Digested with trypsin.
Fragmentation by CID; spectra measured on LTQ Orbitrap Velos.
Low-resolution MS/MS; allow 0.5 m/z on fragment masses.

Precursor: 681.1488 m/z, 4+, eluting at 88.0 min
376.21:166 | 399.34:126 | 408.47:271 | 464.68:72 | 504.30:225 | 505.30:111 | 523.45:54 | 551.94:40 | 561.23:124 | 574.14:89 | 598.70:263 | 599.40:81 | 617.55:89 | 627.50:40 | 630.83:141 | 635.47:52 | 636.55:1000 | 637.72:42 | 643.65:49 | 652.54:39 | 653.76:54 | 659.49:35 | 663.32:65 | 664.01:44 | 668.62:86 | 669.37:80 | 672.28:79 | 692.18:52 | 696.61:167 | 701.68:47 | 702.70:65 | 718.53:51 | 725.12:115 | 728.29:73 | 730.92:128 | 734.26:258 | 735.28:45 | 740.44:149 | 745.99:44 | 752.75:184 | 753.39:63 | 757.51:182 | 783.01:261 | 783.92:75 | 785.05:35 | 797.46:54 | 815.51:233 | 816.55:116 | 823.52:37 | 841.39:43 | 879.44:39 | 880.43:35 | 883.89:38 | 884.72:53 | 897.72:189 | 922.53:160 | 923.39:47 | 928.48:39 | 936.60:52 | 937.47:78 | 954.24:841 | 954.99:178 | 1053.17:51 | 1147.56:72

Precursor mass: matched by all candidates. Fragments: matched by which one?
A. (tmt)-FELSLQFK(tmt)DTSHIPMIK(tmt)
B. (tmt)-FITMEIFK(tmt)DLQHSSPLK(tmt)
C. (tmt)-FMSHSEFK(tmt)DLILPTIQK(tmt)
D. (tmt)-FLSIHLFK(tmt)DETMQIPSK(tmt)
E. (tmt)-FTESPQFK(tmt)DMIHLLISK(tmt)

Choice C ((tmt)-FMSHSEFK(tmt)DLILPTIQK(tmt)).

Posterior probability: 0.99
Annotation:
- y1, 376.21
- y5(2+), 408.47
- y2, 504.30
- b10(3+), 561.23
- b11(3+), 598.70
- y3-H2O, 599.40
- y3, 617.55
- b12(3+), 636.55
- y4, 718.53
- b15(3+), 740.44
- y5-H2O, 797.46
- y5, 815.51
- y5 M+1, 816.55
- b11(2+), 897.72
- y6, 928.48
- b12(2+), 954.24
- b14(2+), 1053.17